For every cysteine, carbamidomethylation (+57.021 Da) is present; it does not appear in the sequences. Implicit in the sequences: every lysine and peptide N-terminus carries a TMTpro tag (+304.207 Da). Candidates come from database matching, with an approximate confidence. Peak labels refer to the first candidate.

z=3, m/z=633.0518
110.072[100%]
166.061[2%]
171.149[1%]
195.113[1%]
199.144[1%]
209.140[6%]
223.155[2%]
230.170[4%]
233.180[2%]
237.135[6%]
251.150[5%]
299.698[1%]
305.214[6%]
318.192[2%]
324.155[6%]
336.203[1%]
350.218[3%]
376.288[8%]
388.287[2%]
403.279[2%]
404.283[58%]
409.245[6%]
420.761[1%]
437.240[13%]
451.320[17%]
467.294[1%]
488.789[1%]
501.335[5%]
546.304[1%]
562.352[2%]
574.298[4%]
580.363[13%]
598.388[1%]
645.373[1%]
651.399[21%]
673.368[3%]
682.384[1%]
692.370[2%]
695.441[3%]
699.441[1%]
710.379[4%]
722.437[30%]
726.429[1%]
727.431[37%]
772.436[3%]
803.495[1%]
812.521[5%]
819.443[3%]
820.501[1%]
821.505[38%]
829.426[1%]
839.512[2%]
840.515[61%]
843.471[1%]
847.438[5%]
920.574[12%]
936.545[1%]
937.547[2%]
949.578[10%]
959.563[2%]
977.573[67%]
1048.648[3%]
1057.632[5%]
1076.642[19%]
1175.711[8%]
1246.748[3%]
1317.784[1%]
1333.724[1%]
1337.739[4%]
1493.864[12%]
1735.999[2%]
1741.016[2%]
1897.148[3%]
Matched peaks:
- y1+ +K, 451.320
- y2+ +E, 580.363
- y3+ +A, 651.399
- y4+ +A, 722.437
- y5+ +V, 821.505
- y6+ +V, 920.574
- y7+ +H, 1057.632
- y11+, 1493.864
- b1+ +V, 404.283
- b2+ +P, 501.335
- b3+ +P, 598.388
- b4+ +E, 727.431
- b5+ +I, 840.515
- b6+ +H, 977.573
- b7+ +V, 1076.642
- b8+ +V, 1175.711
- b9+ +A, 1246.748
- b10+ +A, 1317.784
- y2-H2O+, 562.352
- y5-H2O+, 803.495
- b6-H2O+, 959.563
- a1+, 376.288
- a4+, 699.441
- a5+, 812.521
- a6+, 949.578
- a7+, 1048.648
- precursor+, 1897.148
- int(VV-CO), 171.149
- int(PP), 195.113
- int(VV), 199.144
- int(HV-CO), 209.140
- int(IH-CO), 223.155
- int(HV), 237.135
- int(IH), 251.150
- int(PPE), 324.155
- int(HVV), 336.203
- int(IHV), 350.218
- int(PPEI), 437.240
- int(PPEIH), 574.298
- int(PPEIHV), 673.368
- imm. H, 110.072
- tag ion, 305.214
Best hit: VPPEIHVVAAEK
Assignment confidence: 99%
Modifications: only the fixed ones
Elemental formula: C75[13C]14H147N17[15N]4O23
Mass error: +0.3 ppm
Share of listed intensity explained: 90%
Backbone bonds with an ion: 11 of 11
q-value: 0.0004
From protein: Titin (TTN, A0A9F5I8Y1)
Protein positions: 774-785
Taxon: Python bivittatus
Observed mass: 1896.134 Da

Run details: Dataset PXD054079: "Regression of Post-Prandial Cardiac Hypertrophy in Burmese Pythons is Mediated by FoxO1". Source species: Python bivittatus. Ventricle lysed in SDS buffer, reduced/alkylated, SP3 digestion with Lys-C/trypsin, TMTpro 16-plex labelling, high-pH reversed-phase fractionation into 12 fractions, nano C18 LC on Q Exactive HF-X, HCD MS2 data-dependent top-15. Experimental condition: material: heart ventricle tissue; mixed: pooled feeding timepoints (TMT multiplex). Proteins were cut into peptides with trypsin. MS used: Q Exactive HF-X. The peak lists were processed by MaxQuant, which moves fragments of known charge to their 1+ m/z.